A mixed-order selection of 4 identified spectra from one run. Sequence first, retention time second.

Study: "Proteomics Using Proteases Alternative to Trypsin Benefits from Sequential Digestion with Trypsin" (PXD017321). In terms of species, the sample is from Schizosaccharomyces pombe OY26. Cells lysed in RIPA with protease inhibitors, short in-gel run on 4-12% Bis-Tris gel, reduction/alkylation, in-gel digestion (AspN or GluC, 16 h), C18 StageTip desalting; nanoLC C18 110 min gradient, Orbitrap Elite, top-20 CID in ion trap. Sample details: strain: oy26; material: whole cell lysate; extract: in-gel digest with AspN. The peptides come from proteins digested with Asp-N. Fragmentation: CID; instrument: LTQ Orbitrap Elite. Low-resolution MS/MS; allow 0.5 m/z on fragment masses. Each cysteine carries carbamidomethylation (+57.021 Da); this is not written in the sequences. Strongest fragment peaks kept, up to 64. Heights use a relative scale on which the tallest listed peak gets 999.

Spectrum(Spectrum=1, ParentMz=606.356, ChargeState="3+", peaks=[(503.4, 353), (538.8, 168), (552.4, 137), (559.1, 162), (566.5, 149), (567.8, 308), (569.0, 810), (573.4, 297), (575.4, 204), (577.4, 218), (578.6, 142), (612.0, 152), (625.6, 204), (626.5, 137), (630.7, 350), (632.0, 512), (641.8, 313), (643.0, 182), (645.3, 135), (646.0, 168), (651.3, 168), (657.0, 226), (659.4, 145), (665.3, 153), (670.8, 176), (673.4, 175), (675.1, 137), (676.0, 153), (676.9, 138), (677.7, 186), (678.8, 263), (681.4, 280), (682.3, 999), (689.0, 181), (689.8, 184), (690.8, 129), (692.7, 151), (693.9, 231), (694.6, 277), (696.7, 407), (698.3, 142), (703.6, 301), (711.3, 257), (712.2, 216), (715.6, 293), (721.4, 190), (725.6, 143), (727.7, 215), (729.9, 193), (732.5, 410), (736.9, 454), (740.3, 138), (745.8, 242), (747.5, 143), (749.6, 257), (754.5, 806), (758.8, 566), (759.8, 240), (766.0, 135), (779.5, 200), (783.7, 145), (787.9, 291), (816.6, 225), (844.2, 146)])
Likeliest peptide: NATTFKATIDPVAKVLK - confident
Fragment ions: 754.5 -> y7, 641.8 -> y12^2+, 715.6 -> y13^2+, 766.0 -> y14^2+, 816.6 -> y15^2+, 630.7 -> b12^2+, 729.9 -> b14^2+, 779.5 -> b15^2+
Retention time: 90.1 min

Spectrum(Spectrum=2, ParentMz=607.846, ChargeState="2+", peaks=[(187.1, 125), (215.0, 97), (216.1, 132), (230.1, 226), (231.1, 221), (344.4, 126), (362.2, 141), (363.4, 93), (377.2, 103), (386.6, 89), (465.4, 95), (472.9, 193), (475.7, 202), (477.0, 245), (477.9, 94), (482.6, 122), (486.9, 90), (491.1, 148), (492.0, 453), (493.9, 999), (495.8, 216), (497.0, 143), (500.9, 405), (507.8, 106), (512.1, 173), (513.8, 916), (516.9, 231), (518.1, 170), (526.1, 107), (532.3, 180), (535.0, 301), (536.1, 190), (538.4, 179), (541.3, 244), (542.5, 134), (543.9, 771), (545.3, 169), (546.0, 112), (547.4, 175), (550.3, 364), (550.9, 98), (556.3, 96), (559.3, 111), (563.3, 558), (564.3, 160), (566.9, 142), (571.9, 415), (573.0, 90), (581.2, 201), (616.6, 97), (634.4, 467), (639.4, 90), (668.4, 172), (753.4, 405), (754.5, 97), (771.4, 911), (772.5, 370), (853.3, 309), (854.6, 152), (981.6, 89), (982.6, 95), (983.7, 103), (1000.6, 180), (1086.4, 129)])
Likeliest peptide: DVTKHSGKKSK - confident
Fragment ions: 362.2 -> y3, 547.4 -> y5, 634.4 -> y6, 771.4 -> y7, 1000.6 -> y9, 500.9 -> y9^2+, 550.3 -> y10^2+, 215.0 -> b2, 581.2 -> b5, 668.4 -> b6, 853.3 -> b8, 981.6 -> b9, 535.0 -> b10^2+, 216.1 -> y2-H2O, 187.1 -> a2, 772.5 -> y7 isotope
Retention time: 21.3 min

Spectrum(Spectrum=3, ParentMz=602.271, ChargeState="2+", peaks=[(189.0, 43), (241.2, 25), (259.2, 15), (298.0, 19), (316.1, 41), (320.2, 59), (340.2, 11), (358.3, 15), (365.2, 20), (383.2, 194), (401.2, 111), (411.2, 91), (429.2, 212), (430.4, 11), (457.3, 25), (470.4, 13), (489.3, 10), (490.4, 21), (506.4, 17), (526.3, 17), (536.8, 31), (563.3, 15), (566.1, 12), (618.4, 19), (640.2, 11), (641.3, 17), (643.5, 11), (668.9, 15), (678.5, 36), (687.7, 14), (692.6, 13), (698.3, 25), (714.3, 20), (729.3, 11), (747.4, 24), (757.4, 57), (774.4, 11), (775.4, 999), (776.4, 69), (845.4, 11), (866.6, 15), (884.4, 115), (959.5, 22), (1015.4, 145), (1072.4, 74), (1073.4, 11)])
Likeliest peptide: EEGIPDGWMGL - confident
Fragment ions: 189.0 -> y2, 320.2 -> y3, 678.5 -> y6, 775.4 -> y7, 316.1 -> b3, 429.2 -> b4, 526.3 -> b5, 641.3 -> b6, 698.3 -> b7, 884.4 -> b8, 1015.4 -> b9, 1072.4 -> b10, 757.4 -> y7-H2O, 241.2 -> b2-H2O, 411.2 -> b4-H2O, 401.2 -> a4, 430.4 -> b4 isotope, 776.4 -> y7 isotope, 1073.4 -> b10 isotope
Retention time: 125.9 min

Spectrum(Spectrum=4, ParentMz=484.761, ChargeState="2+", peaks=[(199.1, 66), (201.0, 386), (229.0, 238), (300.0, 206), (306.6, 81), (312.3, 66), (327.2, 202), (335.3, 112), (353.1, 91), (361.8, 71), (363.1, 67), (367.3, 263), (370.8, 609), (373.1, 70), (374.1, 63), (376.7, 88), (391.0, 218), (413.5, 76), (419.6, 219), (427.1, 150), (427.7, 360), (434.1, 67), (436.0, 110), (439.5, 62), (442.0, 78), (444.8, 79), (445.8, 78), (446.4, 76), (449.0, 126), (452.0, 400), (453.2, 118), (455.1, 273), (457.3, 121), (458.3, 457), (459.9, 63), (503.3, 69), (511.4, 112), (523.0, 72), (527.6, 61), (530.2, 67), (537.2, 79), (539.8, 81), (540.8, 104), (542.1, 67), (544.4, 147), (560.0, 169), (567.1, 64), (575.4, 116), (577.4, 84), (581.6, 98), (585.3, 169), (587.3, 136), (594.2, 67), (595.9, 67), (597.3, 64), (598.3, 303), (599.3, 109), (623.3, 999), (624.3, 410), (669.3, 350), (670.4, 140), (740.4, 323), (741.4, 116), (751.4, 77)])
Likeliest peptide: DLAASHNIK - confident
Fragment ions: 598.3 -> y5, 669.3 -> y6, 335.3 -> y6^2+, 740.4 -> y7, 370.8 -> y7^2+, 427.7 -> y8^2+, 229.0 -> b2, 300.0 -> b3, 458.3 -> b5, 353.1 -> b4-H2O, 201.0 -> a2, 599.3 -> y5 isotope, 670.4 -> y6 isotope, 741.4 -> y7 isotope
Retention time: 37.2 min